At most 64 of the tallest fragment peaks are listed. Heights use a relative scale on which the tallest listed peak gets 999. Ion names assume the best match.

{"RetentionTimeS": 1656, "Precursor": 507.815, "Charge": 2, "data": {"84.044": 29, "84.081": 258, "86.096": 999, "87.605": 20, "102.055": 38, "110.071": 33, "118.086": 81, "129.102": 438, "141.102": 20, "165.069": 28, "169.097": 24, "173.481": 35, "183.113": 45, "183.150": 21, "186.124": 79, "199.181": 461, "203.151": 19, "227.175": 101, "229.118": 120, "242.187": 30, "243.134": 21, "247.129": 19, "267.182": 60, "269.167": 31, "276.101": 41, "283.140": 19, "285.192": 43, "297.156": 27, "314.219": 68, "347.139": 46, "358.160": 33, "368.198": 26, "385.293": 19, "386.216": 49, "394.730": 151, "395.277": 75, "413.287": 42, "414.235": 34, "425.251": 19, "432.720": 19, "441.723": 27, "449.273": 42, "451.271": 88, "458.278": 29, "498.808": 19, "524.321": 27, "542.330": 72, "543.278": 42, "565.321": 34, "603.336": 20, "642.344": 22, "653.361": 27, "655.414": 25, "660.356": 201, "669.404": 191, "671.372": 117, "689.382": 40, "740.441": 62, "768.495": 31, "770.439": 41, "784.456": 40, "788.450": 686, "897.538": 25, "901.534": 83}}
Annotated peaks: 84.044 = immonium E-H2O; 84.081 = immonium K-NH3; 86.096 = immonium L/I; 102.055 = immonium E; 118.086 = y1; 186.124 = internal-KG; 199.181 = a2; 227.175 = b2; 229.118 = y2-H2O; 242.187 = internal-IK; 247.129 = y2; 285.192 = internal-GKV; 314.219 = internal-KGK; 358.160 = y3-H2O; 386.216 = y7-NH3^2; 394.730 = y7^2; 413.287 = internal-KGKV; 414.235 = internal-GKVE; 449.273 = b8^2; 451.271 = y8^2; 498.808 = parent-H2O^2; 603.336 = y5; 642.344 = y6-H2O; 660.356 = y6; 768.495 = b7; 770.439 = y7-H2O; 788.450 = y7; 897.538 = b8; 901.534 = y8
Suggested sequence: IIKGKVEEV
How sure: 0.99
Elemental formula: C46H83N11O14
Monoisotopic mass: 1013.6121 Da
Explained intensity: 68%
Bond coverage: 6 of 8
Protein: Protein arginine N-methyltransferase 1 (PRMT1, Q99873)
Protein positions: 141-149
Species: Homo sapiens
Measured neutral mass: 1013.615 Da
Order taken from the database: K5-E7

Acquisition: The origin of the sample is Homo sapiens. Sample details: run type: fraction series; strain: SK-N-MC expressing HLA-A*02:01; material: cells; health: Ewing sarcoma; treatment: interferon gamma; dose: 100 IU/mL; time: 24 h; extract: HLA class I peptides (bb7.2 immunoprecipitation); fraction: 2. The analysis was done without digesting the sample with a protease. Fragment spectra were generated by HCD and measured on Orbitrap Fusion.